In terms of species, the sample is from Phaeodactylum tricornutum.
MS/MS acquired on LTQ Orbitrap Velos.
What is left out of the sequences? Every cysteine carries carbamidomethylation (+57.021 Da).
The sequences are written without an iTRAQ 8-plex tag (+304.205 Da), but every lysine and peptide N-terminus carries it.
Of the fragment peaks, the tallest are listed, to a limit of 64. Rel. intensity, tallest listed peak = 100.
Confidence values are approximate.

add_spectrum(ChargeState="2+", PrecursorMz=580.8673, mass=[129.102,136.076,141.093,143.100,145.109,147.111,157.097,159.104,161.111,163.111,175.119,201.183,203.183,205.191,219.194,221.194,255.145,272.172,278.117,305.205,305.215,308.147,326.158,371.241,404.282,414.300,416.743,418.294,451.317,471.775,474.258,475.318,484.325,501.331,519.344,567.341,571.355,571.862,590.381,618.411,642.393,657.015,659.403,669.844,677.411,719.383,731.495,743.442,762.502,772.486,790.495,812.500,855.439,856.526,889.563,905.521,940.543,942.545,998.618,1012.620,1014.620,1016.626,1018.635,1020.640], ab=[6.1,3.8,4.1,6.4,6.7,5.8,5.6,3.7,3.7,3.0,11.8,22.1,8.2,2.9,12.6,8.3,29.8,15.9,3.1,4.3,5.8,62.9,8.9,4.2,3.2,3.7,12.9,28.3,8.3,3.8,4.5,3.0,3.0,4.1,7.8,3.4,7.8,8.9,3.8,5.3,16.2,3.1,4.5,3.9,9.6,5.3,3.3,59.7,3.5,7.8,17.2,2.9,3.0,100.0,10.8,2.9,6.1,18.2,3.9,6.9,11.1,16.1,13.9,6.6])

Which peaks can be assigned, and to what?
175.119 = y1 +R; 272.172 = y2 +P; 371.241 = y3 +V; 484.325 = y4 +L; 571.355 = y5 +S; 642.393 = y6 +A; 743.442 = y7 +T; 418.294 = b1 +L; 519.344 = b2 +T; 590.381 = b3 +A; 677.411 = b4 +S; 790.495 = b5 +L; 889.563 = b6 +V; 255.145 = y2-NH3; 501.331 = b2-H2O; 659.403 = b4-H2O; 772.486 = b5-H2O; 762.502 = a5; 571.862 = parent-H2O++; 305.215 = cleaved tag

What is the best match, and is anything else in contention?
LTASLVPR
Confidence in the match: 0.99

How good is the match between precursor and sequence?
Using the theoretical m/z of 580.8689, one obtains an error of -2.7 ppm.